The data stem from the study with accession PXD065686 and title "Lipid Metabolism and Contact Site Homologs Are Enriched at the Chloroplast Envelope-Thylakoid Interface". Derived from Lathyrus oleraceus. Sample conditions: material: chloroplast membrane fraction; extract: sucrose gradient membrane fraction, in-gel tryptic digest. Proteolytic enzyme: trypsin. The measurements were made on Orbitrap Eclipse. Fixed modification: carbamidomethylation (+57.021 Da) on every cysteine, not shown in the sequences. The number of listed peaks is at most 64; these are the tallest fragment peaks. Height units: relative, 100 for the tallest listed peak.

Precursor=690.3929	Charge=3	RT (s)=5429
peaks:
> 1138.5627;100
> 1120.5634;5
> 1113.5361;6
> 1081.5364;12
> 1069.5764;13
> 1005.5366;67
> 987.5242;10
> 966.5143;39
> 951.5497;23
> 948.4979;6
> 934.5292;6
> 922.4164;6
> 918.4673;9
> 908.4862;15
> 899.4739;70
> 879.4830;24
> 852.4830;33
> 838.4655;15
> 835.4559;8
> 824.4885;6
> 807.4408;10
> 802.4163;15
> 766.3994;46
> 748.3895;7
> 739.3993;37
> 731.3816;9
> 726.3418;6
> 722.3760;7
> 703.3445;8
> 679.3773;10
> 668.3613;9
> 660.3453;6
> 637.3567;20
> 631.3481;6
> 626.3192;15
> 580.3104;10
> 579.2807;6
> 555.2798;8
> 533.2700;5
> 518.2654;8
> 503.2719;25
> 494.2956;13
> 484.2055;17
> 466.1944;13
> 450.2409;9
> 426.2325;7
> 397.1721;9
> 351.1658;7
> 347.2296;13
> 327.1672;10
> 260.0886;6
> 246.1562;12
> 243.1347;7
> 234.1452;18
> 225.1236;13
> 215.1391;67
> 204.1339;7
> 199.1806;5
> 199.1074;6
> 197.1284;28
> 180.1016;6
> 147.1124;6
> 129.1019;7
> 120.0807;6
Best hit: LPLTNEAIVIPTQVNYVGK (very high, 99%)
Elemental formula: C95H157N23O28
Backbone bonds with an ion: 11 of 18
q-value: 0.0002
Observed mass: 2068.157 Da
Annotation: 1005.5366 -> y9, 739.3993 -> b7, 852.4830 -> b8, 503.2719 -> y9^2, 951.5497 -> b9, 626.3192 -> internal-PLTNEA, 908.4862 -> y8, 225.1236 -> y4-NH3^2, 987.5242 -> y9-H2O, 679.3773 -> y6, 327.1672 -> internal-PTQ, 580.3104 -> y5, 807.4408 -> y7, 668.3613 -> b6, 555.2798 -> internal-PLTNE, 703.3445 -> internal-PTQVNY, 835.4559 -> b8-NH3, 426.2325 -> internal-PLTN, 204.1339 -> y2, 129.1019 -> y1-H2O, 722.3760 -> b7-NH3, 147.1124 -> y1, 824.4885 -> a8, 934.5292 -> b9-NH3